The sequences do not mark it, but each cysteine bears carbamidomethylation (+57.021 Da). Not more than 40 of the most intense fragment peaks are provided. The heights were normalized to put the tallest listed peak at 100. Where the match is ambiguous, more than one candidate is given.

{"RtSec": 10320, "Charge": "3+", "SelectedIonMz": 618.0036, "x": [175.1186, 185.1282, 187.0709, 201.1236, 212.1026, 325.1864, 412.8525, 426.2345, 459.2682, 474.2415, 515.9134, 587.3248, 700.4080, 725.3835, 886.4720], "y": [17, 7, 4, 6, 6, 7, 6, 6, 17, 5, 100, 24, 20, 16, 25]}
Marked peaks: 175.1186 = y1 +R, 459.2682 = y4 +ANV, 587.3248 = y5 +Q, 700.4080 = y6 +I, 886.4720 = y8 +GE, 212.1026 = b2 +PN, 325.1864 = b3 +L, 426.2345 = b4 +T, 725.3835 = b7 +LAD, 185.1282 = int(LA), 187.0709 = int(AD)
Best candidate: PNLTLADLQGEIQANVR [0.99]
PTMs: none; Formula: C79H134N24O27; Theoretical neutral mass: 1850.9850 Da; Matched intensity: 56%; Bonds covered: 9 of 16; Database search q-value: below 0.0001; Source protein: Nicotinate-nucleotide pyrophosphorylase [carboxylating] (nadC, P30819); Position in protein: 2-18; Protein's organism: Pseudomonas aeruginosa; Order taken from the database: P1-N2, L5-D7, L8-Q9, G10-E11, A14-V16

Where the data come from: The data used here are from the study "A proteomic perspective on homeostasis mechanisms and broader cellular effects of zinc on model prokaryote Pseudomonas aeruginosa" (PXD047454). The origin of the sample is Pseudomonas aeruginosa PAO1. Recorded for this sample: material: cells; medium: M9 minimal medium; time: 16 h (mid-log phase). Peptides were generated by digestion with trypsin. Instrument | Q Exactive.